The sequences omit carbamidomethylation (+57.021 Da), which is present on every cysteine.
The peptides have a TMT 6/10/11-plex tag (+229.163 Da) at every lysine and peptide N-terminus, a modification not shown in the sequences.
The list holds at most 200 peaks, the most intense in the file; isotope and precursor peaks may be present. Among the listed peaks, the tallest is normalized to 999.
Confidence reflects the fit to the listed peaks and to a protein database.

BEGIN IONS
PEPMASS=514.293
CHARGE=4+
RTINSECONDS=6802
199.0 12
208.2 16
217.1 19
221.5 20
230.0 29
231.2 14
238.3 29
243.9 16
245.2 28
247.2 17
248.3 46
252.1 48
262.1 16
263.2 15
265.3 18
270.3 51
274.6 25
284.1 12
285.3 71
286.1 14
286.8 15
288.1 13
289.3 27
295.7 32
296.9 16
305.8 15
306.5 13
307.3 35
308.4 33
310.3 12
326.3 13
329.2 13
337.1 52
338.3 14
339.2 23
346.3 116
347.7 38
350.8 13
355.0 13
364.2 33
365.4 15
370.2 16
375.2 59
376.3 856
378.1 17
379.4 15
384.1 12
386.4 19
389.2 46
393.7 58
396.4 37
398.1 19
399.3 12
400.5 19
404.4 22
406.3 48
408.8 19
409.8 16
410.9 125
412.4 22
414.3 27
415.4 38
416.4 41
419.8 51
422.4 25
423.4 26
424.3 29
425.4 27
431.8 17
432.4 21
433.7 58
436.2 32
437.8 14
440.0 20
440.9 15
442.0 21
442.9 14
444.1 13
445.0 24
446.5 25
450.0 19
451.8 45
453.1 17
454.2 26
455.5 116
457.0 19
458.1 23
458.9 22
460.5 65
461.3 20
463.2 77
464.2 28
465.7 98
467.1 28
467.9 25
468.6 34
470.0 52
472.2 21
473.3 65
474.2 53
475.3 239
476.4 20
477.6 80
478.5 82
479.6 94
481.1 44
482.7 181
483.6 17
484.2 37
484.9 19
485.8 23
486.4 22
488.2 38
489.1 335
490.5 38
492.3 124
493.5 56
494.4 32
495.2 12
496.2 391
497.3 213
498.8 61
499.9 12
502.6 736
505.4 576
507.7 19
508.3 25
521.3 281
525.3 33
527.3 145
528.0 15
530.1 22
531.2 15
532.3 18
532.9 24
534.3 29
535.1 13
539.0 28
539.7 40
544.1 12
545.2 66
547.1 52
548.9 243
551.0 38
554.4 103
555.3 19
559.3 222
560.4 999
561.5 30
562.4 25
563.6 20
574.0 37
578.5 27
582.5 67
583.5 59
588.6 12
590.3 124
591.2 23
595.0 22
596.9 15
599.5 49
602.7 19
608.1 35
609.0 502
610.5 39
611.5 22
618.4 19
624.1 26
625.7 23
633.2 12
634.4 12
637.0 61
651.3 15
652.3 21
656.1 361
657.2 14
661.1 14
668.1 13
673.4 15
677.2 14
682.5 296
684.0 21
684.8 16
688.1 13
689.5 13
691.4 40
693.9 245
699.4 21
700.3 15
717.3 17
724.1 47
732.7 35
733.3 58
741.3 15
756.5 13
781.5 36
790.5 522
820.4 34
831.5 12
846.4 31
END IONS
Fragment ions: y1 +K 376.3; y2 +V 475.3; y3 +D 590.3; y4 +T 691.4; y4²⁺ 346.3; b3 +GTH 525.3; b7²⁺ 502.6; b8²⁺ +I 559.3; b9²⁺ +V 609.0; b10²⁺ +F 682.5; b12²⁺ +TD 790.5; y2 M+1 476.4; y3 M+1 591.2
Peptide: GTHFNFAIVFTDVK - firm, 99%
PTMs: only the fixed ones
Calculated mass: 2053.1402 Da
Share of listed intensity explained: 28%
Cleavages seen: 8 of 13
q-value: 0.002
Source protein: Histone deacetylase complex subunit SAP18 (SAP18, O00422)
Taxon: Homo sapiens
Residues whose order the peaks leave open: G1-H3, F4-A7

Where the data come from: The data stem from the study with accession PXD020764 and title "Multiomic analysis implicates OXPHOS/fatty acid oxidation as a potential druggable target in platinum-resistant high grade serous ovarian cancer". The sample material stems from Homo sapiens. Paired high grade serous ovarian cancer cell lines taken from three patients before and after acquiring platinum resistance were treated with carboplatin (8 and 24 hours) or vehicle, in biological triplicate, and profiled by multiomics to find pathways linked to resistance. These runs are the acetylome of the cell lines, multiplexed as six TMT-10plex groups, each with a pooled bridge channel. The sample: material: cells; health: high grade serous ovarian cancer; extract: acetyl-lysine peptide enrichment (acetylome); multiplexed conditions: cell line pairs (platinum-sensitive and resistant), carboplatin 8 h, 24 h or vehicle, plus bridge channel. Cleaved with trypsin. Instrument: Orbitrap Fusion; fragmentation: CID. The fragment scans are low resolution (about ±0.5 m/z).